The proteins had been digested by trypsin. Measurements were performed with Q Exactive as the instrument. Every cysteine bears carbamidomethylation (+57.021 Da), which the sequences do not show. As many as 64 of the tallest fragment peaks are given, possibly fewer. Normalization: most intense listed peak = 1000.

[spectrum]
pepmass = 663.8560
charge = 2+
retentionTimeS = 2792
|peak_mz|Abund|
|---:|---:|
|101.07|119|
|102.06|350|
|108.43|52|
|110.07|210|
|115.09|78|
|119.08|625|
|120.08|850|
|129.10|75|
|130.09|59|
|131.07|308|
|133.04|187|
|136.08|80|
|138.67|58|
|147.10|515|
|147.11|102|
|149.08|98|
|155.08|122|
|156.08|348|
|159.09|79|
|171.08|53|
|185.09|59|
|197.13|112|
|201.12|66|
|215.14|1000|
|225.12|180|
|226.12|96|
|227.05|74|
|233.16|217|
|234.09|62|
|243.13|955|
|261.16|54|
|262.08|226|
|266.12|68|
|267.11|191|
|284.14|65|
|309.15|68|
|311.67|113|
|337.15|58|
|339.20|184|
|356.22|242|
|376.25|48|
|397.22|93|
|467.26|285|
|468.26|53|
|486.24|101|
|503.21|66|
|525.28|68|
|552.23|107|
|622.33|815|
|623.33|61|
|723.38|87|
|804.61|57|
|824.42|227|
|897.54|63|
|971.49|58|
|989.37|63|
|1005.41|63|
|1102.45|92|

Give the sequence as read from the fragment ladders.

From precursor m/z 663.8560 and charge 2+, the neutral mass comes to 1325.697 Da.

From the C-terminus, the y series, with water plus one proton (19.018) as its origin:
y1 156.08: +137.06 = H
y2 284.14: +128.06 = Q
y3 397.22: +113.08 = L/I
y4 468.26: +71.04 = A
y5 525.28: +57.02 = G
y6 622.33: +97.05 = P
y7 723.38: +101.05 = T
y8 824.42: +101.04 = T
y9 971.49: +147.07 = F
Last y ion to MH+: 355.21 = a stretch that the mass alone does not identify

Here is the b series, read from the N-terminus and starting from a proton (1.007):
b2 243.13: +242.12 = maybe E + L/I, or K + N; order not shown
b3 356.22: +113.09 = L/I

Partial sequence: <242.12>LFTTPGALQH. L stands for leucine or isoleucine, which have the same mass.

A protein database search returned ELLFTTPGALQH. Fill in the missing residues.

EL weighs 242.127, for the gap of 242.12.
The whole peptide comes to 1325.698 Da, against 1325.697 measured.

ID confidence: confident, 99%
Fragment annotation:
ion	m/z
imm(Q)	101.07
a1	102.06
imm(H)	110.07
imm(F)	120.08
int(PG)	155.08
y1	156.08
a2	215.14
b2-H2O	225.12
int(PGA)	226.12
int(LF-CO)	233.16
b2	243.13
int(LF)	261.16
y2-H2O	266.12
y2-NH3	267.11
y2	284.14
y6 2+	311.67
int(PGAL)	339.20
b3	356.22
y3	397.22
int(PGALQ)	467.26
y4	468.26
y5	525.28
y6	622.33
y7	723.38
y8	824.42
y9	971.49